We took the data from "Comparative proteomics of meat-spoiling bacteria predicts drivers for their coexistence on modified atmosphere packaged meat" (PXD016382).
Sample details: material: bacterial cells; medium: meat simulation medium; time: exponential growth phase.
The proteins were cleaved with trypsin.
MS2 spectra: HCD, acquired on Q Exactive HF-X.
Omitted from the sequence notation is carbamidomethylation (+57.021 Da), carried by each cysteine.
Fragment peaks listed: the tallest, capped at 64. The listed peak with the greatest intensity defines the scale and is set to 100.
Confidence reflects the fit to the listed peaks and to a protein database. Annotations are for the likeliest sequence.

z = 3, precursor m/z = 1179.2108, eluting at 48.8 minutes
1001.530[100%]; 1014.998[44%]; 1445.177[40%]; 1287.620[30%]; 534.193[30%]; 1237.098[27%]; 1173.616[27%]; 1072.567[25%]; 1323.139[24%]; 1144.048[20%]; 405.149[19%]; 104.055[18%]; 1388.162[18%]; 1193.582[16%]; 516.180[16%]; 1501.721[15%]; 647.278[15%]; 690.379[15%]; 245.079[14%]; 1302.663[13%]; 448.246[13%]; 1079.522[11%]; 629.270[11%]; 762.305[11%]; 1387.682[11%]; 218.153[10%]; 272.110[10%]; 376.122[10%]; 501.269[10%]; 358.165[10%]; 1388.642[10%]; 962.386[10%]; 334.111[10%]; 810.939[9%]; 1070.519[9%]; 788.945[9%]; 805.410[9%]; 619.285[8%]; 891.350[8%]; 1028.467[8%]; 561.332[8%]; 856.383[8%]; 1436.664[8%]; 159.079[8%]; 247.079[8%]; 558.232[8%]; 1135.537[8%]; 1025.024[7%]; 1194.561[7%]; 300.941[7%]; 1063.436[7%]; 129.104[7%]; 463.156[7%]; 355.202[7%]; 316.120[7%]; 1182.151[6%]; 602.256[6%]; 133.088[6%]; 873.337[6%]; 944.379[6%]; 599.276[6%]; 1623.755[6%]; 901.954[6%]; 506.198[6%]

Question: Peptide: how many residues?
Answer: Number of residues: 32.

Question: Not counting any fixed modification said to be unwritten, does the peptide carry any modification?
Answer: No, none to report.

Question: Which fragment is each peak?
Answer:
y2+: 218.153
y4+: 448.246
y5+: 561.332
y6+: 690.379
y7+: 805.410
y9+: 1001.530
y9++: 501.269
y10+: 1072.567
y11+: 1173.616
y12+: 1302.663
y16++: 901.954
y18++: 1014.998
y19++: 1079.522
y20++: 1144.048
y21++: 1193.582
y22++: 1237.098
y23++: 1287.620
y24++: 1323.139
y26++: 1445.177
y27++: 1501.721
y29++: 1623.755
b2+: 159.079
b4+: 405.149
b5+: 534.193
b6+: 647.278
b7+: 762.305
b8+: 891.350
b9+: 962.386
b10+: 1063.436
y1-H2O+: 129.104
y19-H2O++: 1070.519
y20-NH3++: 1135.537
y26-NH3++: 1436.664
b3-H2O+: 272.110
b5-H2O+: 516.180
b6-H2O+: 629.270
b8-H2O+: 873.337
b9-H2O+: 944.379
a5+: 506.198
a6+: 619.285
internal DE: 245.079
internal MD: 247.079
internal DEA: 316.120
internal SMD: 334.111
internal PEK: 355.202
internal DEI: 358.165
internal MDE: 376.122
internal SMDE: 463.156
internal PEKDE: 599.276
imm(M): 104.055

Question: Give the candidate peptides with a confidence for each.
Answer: ASMDEIDEATSVEEPEKDEQETAPVDELTEAK
Probability correct: 0.99
Not ruled out: none close

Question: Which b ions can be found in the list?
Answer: b2, b4, b5, b6, b7, b8, b9 and b10.